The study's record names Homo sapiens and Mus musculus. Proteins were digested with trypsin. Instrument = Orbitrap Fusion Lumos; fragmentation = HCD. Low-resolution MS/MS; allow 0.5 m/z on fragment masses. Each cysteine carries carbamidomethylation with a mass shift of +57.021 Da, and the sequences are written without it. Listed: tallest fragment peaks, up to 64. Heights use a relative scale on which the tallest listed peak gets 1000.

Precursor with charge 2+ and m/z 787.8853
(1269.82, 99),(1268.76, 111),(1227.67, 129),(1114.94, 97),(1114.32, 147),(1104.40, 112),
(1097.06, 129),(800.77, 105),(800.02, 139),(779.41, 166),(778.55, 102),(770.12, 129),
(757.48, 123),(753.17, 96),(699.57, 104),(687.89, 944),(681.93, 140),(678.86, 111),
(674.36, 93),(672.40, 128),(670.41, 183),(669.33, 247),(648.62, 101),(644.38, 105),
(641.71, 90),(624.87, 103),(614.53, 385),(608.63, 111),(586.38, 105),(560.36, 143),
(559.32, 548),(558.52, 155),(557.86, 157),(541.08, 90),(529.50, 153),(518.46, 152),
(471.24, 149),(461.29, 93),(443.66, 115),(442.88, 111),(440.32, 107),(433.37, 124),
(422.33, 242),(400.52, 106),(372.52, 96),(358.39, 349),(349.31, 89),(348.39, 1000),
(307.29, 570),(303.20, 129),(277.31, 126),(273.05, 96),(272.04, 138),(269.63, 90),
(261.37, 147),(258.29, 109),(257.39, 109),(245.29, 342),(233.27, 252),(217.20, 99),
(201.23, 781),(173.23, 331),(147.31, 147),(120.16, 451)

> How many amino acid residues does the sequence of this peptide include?
Number of residues: 14.

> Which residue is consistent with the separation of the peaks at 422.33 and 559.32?
Between the peaks lies a gap of 136.99, matching histidine (H), for which the residue mass is 137.06.

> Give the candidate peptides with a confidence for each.
AEFLGSGLLQHDCK
Confidence: 99%

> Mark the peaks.
b3 348.39
y12++ 687.89
b2 201.23
y2 307.29
y4 559.32
F immonium 120.16
y11++ 614.53
a2 173.23
y5-H2O 669.33
y3 422.33
y10++ 557.86
y9++ 529.50
b5 518.46
y1 147.31
y4 isotope 560.36
y11 1227.67
a4 433.37
b8-H2O 757.48
b12 1268.76
b7-H2O 644.38
b12 isotope 1269.82
b4 461.29